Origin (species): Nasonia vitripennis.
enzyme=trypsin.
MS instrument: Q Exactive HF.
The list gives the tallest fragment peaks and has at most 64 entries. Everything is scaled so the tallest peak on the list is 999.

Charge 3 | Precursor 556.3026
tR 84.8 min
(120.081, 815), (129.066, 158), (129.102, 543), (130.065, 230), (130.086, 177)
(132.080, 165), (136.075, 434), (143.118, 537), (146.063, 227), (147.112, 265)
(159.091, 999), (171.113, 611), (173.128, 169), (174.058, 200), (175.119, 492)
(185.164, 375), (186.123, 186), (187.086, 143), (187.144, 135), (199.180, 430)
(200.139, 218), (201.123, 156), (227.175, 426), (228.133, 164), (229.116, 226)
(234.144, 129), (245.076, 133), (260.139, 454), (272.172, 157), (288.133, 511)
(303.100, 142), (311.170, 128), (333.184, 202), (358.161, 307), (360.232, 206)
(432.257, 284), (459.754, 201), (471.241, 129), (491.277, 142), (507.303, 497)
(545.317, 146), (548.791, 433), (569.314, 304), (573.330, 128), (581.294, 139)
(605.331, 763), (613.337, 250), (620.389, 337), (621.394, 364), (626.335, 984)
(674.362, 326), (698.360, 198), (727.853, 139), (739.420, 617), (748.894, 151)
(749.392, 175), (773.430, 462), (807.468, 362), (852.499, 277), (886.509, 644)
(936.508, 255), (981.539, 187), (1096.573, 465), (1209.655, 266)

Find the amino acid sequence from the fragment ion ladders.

For precursor m/z 556.3026 and charge 3+: neutral mass 1665.886 Da.

Series: y; read from: C-terminus; start: water plus a proton (19.018):
y1 175.119: +156.101 = R
y3 333.184: +158.065 = a gap, perhaps A + S, or G + T
y4 432.257: +99.073 = V
y5 569.314: +137.057 = H
y6 626.335: +57.021 = G
y7 739.420: +113.085 = L/I
y8 852.499: +113.079 = L/I
y9 981.539: +129.040 = E
y10 1096.573: +115.034 = D
y11 1209.655: +113.082 = L/I
The gap from the last y ion to the whole peptide (MH+) is 457.24, which corresponds to unidentified residues

Partial sequence: (457.24 Da)LDELLGHV(158.065 Da)R. Each L may be isoleucine.

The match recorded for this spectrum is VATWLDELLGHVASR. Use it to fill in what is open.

- VATW: calculated 457.233, observed 457.24
- AS: calculated 158.069, observed 158.065
The whole peptide comes to 1665.884 Da, against 1665.886 measured.

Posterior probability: 0.99
Matched peaks:
- y1, 175.119
- y3, 333.184
- y4, 432.257
- y5, 569.314
- y6, 626.335
- y7, 739.420
- y8, 852.499
- y9, 981.539
- y9(2+), 491.277
- y10, 1096.573
- y10(2+), 548.791
- y11, 1209.655
- y11(2+), 605.331
- y13(2+), 748.894
- b2, 171.113
- a2, 143.118
- internal-LDE, 358.161
- internal-LDEL, 471.241
- W immonium, 159.091
- y13(2+) iso1, 749.392